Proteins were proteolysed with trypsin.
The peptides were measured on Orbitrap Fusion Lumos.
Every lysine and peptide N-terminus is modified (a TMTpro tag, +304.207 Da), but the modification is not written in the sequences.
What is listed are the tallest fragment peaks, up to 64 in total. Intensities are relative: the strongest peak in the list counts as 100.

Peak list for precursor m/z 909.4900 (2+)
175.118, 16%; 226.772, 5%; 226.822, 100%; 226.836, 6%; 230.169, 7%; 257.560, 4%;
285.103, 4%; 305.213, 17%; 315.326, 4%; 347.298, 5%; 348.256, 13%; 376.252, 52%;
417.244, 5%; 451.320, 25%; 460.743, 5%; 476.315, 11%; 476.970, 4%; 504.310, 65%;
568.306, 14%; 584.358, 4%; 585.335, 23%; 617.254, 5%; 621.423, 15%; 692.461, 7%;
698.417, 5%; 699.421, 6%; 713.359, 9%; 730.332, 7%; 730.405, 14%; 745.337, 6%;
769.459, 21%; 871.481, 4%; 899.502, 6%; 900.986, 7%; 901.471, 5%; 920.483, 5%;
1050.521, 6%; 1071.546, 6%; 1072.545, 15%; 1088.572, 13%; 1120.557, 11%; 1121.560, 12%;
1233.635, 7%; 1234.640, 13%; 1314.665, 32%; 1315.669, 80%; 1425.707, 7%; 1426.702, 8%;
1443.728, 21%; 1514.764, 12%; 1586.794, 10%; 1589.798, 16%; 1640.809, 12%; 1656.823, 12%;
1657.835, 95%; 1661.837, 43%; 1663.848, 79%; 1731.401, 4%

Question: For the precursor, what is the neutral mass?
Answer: Taking the proton mass 1.00728 off the m/z and then multiplying by 2 gives 1816.965 Da.

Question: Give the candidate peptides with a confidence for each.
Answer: AQPEW[Trp->Kynurenin]EALPAIER
Match confidence: fairly high

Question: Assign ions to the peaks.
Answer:
175.118  y1
305.213  tag ion
348.256  a1
376.252  b1
417.244  y3
476.315  a2
504.310  b2
568.306  y5-NH3
585.335  y5
617.254  int. PEW[Trp->Kynurenin]EA
698.417  y6
713.359  y12-NH3++
730.405  b4
769.459  y7
920.483  b5
1071.546  y9-NH3
1088.572  y9
1120.557  b7
1121.560  b7 isotope
1233.635  b8
1314.665  y11
1425.707  y12-NH3
1426.702  y12-NH3 isotope

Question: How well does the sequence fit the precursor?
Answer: The computed m/z is 909.4895; the error is therefore +0.6 ppm.

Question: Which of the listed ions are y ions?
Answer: y1, y3, y5, y6, y7, y9 and y11.